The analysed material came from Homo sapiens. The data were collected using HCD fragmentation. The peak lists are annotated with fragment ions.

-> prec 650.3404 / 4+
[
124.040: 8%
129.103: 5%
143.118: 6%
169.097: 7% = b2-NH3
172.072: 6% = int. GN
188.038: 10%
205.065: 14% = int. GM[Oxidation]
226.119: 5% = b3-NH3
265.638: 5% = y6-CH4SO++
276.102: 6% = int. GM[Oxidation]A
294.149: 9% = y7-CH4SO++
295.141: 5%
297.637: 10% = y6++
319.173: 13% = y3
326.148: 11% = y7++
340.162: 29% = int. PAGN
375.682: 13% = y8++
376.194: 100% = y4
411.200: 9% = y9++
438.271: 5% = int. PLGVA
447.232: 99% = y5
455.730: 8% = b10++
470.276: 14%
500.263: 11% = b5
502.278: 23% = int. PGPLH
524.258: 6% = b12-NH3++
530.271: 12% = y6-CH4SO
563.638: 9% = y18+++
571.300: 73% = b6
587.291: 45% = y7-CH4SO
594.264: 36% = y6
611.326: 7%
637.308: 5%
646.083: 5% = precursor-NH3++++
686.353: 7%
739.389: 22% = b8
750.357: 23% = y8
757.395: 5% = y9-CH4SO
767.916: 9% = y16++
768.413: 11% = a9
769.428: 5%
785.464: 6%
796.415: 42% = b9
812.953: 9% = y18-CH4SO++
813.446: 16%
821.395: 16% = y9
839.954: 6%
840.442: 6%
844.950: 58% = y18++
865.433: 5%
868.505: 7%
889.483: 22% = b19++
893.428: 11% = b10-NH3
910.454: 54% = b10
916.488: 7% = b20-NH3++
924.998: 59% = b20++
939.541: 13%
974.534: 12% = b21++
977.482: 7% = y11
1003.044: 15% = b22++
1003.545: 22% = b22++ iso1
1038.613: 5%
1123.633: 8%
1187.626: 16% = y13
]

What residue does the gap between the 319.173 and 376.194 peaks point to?
Peak-to-peak difference 57.021; matches glycine (G), residue mass 57.021.

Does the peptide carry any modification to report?
Yes, it carries oxidation on M23.

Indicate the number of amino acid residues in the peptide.
28 residues in total.

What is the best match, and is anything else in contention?
KGGAWAPAGNPGPLHPLGVAVGM[Oxidation]AGSGR
Confidence in the match: confident, 99%

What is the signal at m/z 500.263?
Assignment for m/z 500.263: b5, i.e. the first 5 residues (KGGAW), charge 1+.

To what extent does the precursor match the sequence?
That is an error of +1.5 ppm, since the calculated m/z is 650.3394.

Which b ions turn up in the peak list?
b5, b6, b8, b9, b10, b19, b20, b21 and b22.